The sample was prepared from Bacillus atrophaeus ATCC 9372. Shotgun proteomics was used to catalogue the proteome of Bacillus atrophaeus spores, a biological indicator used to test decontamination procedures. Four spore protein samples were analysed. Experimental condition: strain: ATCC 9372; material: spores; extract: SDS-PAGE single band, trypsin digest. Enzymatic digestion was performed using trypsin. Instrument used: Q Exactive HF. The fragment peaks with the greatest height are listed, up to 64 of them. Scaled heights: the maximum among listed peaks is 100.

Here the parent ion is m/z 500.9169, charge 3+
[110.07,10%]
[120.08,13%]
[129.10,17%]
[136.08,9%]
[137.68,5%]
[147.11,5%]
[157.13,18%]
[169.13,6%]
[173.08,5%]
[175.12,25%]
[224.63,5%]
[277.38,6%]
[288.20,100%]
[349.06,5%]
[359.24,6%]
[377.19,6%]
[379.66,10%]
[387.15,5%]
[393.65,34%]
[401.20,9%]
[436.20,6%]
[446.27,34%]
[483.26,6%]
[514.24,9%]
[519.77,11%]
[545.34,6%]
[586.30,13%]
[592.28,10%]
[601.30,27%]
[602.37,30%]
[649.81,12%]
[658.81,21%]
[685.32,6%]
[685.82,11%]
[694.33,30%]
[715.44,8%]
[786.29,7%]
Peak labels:
- y1, 175.12
- y2, 288.20
- y3, 359.24
- y4, 446.27
- y5, 545.34
- y6, 602.37
- y7, 715.44
- y10++, 519.77
- y11++, 601.30
- y11+++, 401.20
- y12++, 658.81
- y13++, 694.33
- b7, 786.29
- y11-H2O++, 592.28
- y12-H2O++, 649.81
- y13-H2O++, 685.32
- y13-NH3++, 685.82
- a2, 157.13
- imm(Y), 136.08
Top candidate: LADYGVEIGVSALR plus a calcium ion in place of two protons (+37.947 Da), site not determined (prob. 0.90)